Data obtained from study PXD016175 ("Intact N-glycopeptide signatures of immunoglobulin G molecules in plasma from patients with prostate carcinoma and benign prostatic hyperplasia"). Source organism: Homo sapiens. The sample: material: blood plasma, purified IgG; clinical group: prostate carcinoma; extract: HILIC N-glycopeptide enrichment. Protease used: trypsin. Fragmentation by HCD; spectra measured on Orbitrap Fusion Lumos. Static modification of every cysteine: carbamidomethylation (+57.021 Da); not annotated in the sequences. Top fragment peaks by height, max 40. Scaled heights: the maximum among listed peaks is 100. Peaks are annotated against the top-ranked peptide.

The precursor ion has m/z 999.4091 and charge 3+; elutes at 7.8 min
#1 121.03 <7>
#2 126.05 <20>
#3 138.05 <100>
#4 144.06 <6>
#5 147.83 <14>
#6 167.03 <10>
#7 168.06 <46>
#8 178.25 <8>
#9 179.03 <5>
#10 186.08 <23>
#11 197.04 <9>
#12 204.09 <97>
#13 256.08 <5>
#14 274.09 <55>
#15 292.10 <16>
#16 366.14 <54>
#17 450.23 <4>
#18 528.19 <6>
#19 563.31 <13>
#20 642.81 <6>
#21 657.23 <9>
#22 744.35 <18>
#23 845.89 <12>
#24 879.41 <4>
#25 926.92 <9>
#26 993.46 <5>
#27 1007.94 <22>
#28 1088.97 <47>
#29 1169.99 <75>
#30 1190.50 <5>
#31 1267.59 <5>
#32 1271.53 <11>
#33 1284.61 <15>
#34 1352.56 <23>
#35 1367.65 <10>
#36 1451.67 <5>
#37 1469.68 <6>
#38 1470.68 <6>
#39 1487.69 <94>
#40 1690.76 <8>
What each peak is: 450.23 is y4; 563.31 is y5 +I; 879.41 is y8 +NSD; 993.46 is y9 +N; 138.05 is oxonium HexNAc fragment; 144.06 is oxonium HexNAc fragment; 168.06 is oxonium HexNAc-2H2O; 186.08 is oxonium HexNAc-H2O; 204.09 is oxonium HexNAc; 274.09 is oxonium NeuAc-H2O; 292.10 is oxonium NeuAc; 366.14 is oxonium HexHexNAc; 528.19 is oxonium Hex2HexNAc; 642.81 is Y0²⁺; 657.23 is oxonium HexHexNAcNeuAc; 744.35 is Y1²⁺; 845.89 is Y2²⁺; 926.92 is Y3²⁺; 1007.94 is Y4²⁺; 1088.97 is Y5²⁺; 1284.61 is Y0; 1487.69 is Y1; 1690.76 is Y2
First choice: YKN(HexNAc3Hex5NeuAc1)NSDISSTR as its M+1 isotope
How sure: high
Chemical formula: C117H191N21O69
Calculated mass: 2994.2082 Da
Matched intensity: 75%
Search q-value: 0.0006
From protein: Immunoglobulin heavy constant mu (IGHM, P01871)
Organism: Homo sapiens
Measured neutral mass: 2995.205 Da (M+1 peak)
Order not fixed by the main ion series: Y1-K2, N4-D6, S8-R11